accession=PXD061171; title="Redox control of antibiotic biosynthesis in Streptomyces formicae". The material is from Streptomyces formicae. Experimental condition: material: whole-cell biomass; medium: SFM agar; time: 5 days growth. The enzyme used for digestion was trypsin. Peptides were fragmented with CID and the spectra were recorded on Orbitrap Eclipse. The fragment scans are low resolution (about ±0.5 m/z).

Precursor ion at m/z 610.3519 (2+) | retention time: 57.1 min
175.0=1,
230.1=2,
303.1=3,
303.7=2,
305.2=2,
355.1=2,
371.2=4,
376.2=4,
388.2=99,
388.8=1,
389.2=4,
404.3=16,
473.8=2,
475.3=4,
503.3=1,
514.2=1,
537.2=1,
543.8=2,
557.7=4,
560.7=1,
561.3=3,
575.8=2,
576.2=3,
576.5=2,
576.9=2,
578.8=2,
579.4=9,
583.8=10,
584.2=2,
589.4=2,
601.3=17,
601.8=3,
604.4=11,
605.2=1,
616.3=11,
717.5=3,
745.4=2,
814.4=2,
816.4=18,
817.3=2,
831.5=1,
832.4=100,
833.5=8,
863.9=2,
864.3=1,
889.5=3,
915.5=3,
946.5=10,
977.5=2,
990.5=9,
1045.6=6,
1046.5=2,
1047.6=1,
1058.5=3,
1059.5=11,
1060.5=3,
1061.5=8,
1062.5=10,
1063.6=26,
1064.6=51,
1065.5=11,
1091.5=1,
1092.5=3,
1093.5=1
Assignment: [TMTpro]-VAELDGGVR
Estimated probability: 0.99
Mods: a TMTpro tag on the N-terminus | Monoisotopic mass: 1218.6893 Da | Share of listed intensity explained: 60% | Protein match: Methyltransferase domain-containing protein (KY5_1944c, A0A291Q5S7) | Location: 83-91 | Organism: Streptomyces formicae | Precursor neutral mass: 1218.689 Da
Peaks accounted for:
371.2,y4-NH3
376.2,a1
388.2,y4
404.3,b1
475.3,b2
576.5,a3
601.3,p-H2O++
604.4,b3
605.2,b3 iso1
616.3,y6
717.5,b4
814.4,b5-H2O
816.4,y8
817.3,y8 iso1
832.4,b5
833.5,b5 iso1
889.5,b6
946.5,b7
1045.6,b8
1046.5,b8 iso1